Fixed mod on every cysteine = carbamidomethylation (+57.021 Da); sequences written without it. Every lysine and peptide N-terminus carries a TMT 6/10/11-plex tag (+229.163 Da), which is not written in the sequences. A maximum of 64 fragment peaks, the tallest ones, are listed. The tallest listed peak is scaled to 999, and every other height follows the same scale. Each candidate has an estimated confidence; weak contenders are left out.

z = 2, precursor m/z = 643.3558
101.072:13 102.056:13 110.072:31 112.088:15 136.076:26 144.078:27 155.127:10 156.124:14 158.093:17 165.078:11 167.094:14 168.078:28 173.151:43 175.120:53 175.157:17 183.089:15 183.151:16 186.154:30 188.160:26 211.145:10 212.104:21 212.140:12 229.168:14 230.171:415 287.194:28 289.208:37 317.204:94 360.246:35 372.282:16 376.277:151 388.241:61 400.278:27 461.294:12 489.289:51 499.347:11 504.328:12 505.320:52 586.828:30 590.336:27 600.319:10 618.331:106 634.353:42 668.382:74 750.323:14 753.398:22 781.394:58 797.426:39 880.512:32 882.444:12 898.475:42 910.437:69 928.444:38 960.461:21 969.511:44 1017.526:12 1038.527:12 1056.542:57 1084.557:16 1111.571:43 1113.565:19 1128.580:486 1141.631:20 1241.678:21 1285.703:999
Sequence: SATEYEK
Probability correct: 99%
Bonds covered: 6 of 6; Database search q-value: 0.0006; Protein match: ABC transporter substrate-binding protein (H16_A3688, Q0K5H6); Species: Cupriavidus necator; Neutral mass: 1284.697 Da; Specificity: one end was not made by the enzyme
What each peak is:
ion	m/z
immonium E	102.056
immonium Y	136.076
whole tag	230.171
a_1	289.208
b_1	317.204
a_2	360.246
y_1	376.277
b_2	388.241
a_3	461.294
b_3	489.289
y_2	505.320
a_4	590.336
b_4-H2O	600.319
b_4	618.331
parent-H2O²⁺	634.353
y_3	668.382
a_5	753.398
b_5	781.394
y_4	797.426
a_6	882.444
y_5	898.475
b_6	910.437
y_6	969.511
parent	1285.703

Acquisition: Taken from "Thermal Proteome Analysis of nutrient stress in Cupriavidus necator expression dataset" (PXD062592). The sample was taken from Cupriavidus necator H16. The sample: strain: H16; material: cells. Digestion was done with trypsin. Run on Q Exactive. These are deconvoluted peaks, so an ion of higher charge, the precursor included, can appear at its 1+ m/z.